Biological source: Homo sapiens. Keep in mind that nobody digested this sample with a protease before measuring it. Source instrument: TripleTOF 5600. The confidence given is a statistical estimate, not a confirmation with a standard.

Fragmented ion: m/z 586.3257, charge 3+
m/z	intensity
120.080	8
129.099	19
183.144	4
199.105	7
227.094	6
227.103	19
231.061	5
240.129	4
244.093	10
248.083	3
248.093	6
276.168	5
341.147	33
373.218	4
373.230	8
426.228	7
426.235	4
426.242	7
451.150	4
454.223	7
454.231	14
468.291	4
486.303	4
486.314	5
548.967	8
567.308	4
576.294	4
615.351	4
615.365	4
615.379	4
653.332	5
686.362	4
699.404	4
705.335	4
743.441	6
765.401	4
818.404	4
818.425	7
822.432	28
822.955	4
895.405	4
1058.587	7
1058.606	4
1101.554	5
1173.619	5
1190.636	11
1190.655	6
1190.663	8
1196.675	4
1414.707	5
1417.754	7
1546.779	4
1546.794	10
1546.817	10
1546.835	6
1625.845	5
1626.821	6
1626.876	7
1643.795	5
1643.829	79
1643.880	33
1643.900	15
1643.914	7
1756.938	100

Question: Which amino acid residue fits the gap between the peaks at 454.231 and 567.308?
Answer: They sit 113.077 apart, and that matches leucine or isoleucine (L/I) (residue mass 113.084).

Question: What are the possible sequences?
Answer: {"IPENLPFKLEKSIDN": 0.99}

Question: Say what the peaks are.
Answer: 1756.938 = prec, 341.147 = int(PEN), 1643.880 = y14, 822.432 = y14++, 454.231 = b4, 1190.636 = y10, 1546.817 = y13, 120.080 = imm F, 1417.754 = y12, 818.425 = y7, 1626.821 = y14-NH3, 743.441 = int(PFKLEK), 1625.845 = y14-H2O, 231.061 = y2-NH3, 1173.619 = y10-NH3, 373.218 = int(PFK), 705.335 = y6, 576.294 = y5, 567.308 = b5, 615.351 = int(PFKLE), 183.144 = a2, 426.235 = a4, 765.401 = y13-NH3++, 486.303 = int(LPFK), 248.083 = y2

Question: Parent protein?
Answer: Protocadherin gamma-A7 (PCDHGA7, Q9Y5G6), residues 386 to 400.

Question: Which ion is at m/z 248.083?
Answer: m/z 248.083 represents y2, namely the last 2 residues (DN), charge 1+.

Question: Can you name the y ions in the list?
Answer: y2, y5, y6, y7, y10, y12, y13 and y14.

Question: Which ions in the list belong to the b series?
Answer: b4 and b5.